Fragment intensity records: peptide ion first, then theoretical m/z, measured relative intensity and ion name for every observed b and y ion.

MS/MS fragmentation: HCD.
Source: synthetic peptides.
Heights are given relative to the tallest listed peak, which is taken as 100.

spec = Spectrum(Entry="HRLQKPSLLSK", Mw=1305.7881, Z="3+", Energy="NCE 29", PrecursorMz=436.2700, mz_array=[147.11,234.14,268.16,294.17,322.70,332.21,347.23,380.73,407.25,424.25,460.31,480.79,507.32,535.31,537.33,547.34,580.85,585.37,644.40,663.40], intensity_array=[52.2,43.5,17.4,17.4,56.5,100.0,17.4,13.0,8.7,13.0,8.7,34.8,8.7,47.8,39.1,26.1,26.1,13.0,95.7,52.2], assignment=["y1","y2","b4++","b2","y6++","b5++","y3","b6++","b3","b7++","y4","b8++","y9++","b4","b9++","y5","b10++","y10++","y6","b5"])

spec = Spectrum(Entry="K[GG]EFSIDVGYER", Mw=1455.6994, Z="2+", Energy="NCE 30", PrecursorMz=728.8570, mz_array=[175.12,304.16,372.19,467.22,519.26,524.25,606.29,623.31,719.37,738.34,834.40,851.43,933.47,938.46,990.49,1085.53,1214.57], intensity_array=[10.0,5.0,28.0,3.0,20.0,26.0,7.0,37.0,7.0,40.0,5.0,20.0,4.0,51.0,1.0,100.0,23.0], assignment=["y1","y2","b2","y3","b3","y4","b4","y5","b5","y6","b6","y7","b7","y8","b8","y9","y10"])

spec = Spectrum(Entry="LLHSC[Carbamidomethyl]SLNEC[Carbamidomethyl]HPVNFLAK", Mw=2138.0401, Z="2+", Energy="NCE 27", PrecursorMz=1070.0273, mz_array=[331.23,364.23,451.27,478.30,592.35,611.30,698.33,788.47,811.41,831.38,844.90,888.41,904.91,956.94,961.46,996.97,1013.49,1054.50,1085.56,1328.64,1351.59,1441.73,1528.76,1688.79,1775.82], intensity_array=[9.0,45.0,16.0,12.0,21.0,10.0,5.0,63.0,10.0,12.0,4.0,15.0,28.0,100.0,43.0,47.0,6.0,15.0,14.0,18.0,42.0,6.0,15.0,9.0,15.0], assignment=["y3","b3","b4","y4","y5","b5","b6","y7","b7","b14++","y14++","y15++","b15++","y16++","b16++","b17++","y17++","b9","y9","y11","b11","y12","y13","y14","y15"])

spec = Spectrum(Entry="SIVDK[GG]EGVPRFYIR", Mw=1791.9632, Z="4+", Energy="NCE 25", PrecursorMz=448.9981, mz_array=[175.12,201.12,300.19,426.25,460.26,475.78,498.60,504.29,520.27,531.62,568.81,569.32,689.88,747.40], intensity_array=[2.0,21.0,1.0,23.0,10.0,3.0,15.0,43.0,1.0,100.0,32.0,23.0,18.0,32.0], assignment=["y1","b2","b3","y6++","y10+++","y7++","y11+++","y8++","b9++","y12+++","y9++","y13+++","y10++","y11++"])

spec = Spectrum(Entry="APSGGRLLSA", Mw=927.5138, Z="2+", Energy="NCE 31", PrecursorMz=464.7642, mz_array=[169.10,177.09,256.13,376.72,420.24,429.25,616.38,639.36,673.40,752.44,760.43,857.48], intensity_array=[16.0,11.0,2.0,1.0,5.0,86.0,4.0,2.0,29.0,4.0,100.0,9.0], assignment=["b2","y2","b3","b8++","b9++","y9++","y6","b7","y7","b8","y8","y9"])

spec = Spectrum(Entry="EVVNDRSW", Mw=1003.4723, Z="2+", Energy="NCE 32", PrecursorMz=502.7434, mz_array=[205.10,229.12,292.13,388.69,448.23,563.26,677.30,776.37,800.39,875.44], intensity_array=[37.0,19.0,8.0,5.0,12.0,22.0,100.0,85.0,9.0,6.0], assignment=["y1","b2","y2","y6++","y3","y4","y5","y6","b7","y7"])

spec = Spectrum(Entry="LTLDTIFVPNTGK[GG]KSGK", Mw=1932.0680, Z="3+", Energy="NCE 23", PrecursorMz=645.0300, mz_array=[147.11,215.14,328.22,443.25,515.79,544.30,565.32,638.85,657.38,695.40,745.92,803.43,804.45,859.98,910.50,1030.56,1129.63,1276.70], intensity_array=[1.0,27.0,1.0,10.0,23.0,6.0,11.0,57.0,5.0,29.0,32.0,57.0,6.0,100.0,29.0,17.0,1.0,2.0], assignment=["y1","b2","b3","b4","y9++","b5","y10++","y11++","b6","y12++","y13++","y14++","b7","y15++","y16++","y9","y10","y11"])